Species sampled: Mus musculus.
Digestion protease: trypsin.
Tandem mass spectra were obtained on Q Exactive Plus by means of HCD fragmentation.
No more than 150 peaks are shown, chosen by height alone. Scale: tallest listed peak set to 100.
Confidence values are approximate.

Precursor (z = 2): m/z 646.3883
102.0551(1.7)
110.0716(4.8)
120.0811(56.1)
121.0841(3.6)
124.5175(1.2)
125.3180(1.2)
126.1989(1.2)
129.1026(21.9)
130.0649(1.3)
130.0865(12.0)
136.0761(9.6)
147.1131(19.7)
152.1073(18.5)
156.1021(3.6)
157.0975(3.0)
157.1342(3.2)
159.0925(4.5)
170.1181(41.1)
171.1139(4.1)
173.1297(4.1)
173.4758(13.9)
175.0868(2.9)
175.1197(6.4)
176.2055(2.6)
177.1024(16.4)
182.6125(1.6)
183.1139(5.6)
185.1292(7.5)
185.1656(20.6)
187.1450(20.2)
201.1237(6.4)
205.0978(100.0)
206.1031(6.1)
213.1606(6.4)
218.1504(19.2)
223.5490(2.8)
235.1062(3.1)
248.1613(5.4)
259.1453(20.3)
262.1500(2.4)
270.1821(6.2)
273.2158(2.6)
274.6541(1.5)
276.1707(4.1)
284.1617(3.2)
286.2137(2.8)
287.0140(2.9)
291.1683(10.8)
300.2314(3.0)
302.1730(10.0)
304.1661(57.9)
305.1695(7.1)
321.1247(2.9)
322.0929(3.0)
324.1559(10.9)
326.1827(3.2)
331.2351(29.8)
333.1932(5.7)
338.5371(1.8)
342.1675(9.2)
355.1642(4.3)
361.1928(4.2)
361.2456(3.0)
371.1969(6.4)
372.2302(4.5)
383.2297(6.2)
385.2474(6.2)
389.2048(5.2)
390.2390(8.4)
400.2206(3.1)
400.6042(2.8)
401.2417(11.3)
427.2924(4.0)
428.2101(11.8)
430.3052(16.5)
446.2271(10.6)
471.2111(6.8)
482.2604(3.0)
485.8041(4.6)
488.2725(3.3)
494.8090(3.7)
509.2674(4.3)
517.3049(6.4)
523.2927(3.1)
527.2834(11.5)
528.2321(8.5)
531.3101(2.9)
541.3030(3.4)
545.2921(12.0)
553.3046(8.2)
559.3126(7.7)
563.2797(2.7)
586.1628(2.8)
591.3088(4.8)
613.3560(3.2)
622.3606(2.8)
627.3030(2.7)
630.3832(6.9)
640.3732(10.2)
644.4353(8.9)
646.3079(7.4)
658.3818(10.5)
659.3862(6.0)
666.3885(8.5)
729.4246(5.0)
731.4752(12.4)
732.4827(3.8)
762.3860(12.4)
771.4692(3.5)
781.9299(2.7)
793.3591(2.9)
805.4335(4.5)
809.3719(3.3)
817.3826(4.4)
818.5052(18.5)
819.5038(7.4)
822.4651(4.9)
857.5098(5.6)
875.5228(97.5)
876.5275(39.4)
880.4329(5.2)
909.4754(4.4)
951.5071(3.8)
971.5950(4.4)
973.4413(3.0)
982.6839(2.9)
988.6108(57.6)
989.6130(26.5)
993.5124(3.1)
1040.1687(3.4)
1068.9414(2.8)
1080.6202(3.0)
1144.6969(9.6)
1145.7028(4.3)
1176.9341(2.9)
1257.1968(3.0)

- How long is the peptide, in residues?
  12 amino acid residues.

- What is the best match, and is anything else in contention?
  FGVLGSSK(hib)VLAK
Match confidence: strong

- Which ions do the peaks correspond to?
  [(147.1131, "y1 +K"), (218.1504, "y2 +A"), (331.2351, "y3 +L"), (430.3052, "y4 +V"), (644.4353, "y5 +K(hib)"), (731.4752, "y6 +S"), (818.5052, "y7 +S"), (875.5228, "y8 +G"), (988.6108, "y9 +L"), (494.8090, "y9++"), (1144.6969, "y11 +GV"), (205.0978, "b2 +FG"), (304.1661, "b3 +V"), (129.1026, "y1-H2O"), (130.0865, "y1-NH3"), (201.1237, "y2-NH3"), (401.2417, "y7-NH3++"), (857.5098, "y8-H2O"), (485.8041, "y9-H2O++"), (177.1024, "a2"), (276.1707, "a3"), (157.0975, "GV internal"), (157.1342, "LA-CO internal"), (171.1139, "LG internal"), (185.1292, "LA internal"), (185.1656, "VL-CO internal"), (213.1606, "VL internal"), (270.1821, "GVL internal"), (284.1617, "SK(hib)-H2O internal"), (302.1730, "SK(hib) internal"), (371.1969, "SSK(hib)-H2O internal"), (389.2048, "SSK(hib) internal"), (427.2924, "K(hib)VL internal"), (446.2271, "GSSK(hib) internal"), (488.2725, "SSK(hib)V internal"), (120.0811, "imm F"), (121.0841, "imm F isotope"), (206.1031, "b2 isotope"), (305.1695, "b3 isotope"), (732.4827, "y6 isotope"), (819.5038, "y7 isotope"), (876.5275, "y8 isotope"), (989.6130, "y9 isotope"), (1145.7028, "y11 isotope")]

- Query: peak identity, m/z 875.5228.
  The signal at m/z 875.5228 is annotated y8: the last 8 residues (GSSKVLAK), charge 1+.

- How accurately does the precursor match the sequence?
  Compared with the calculated m/z (646.3846), the error amounts to +5.7 ppm.

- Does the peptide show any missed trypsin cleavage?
  There are none.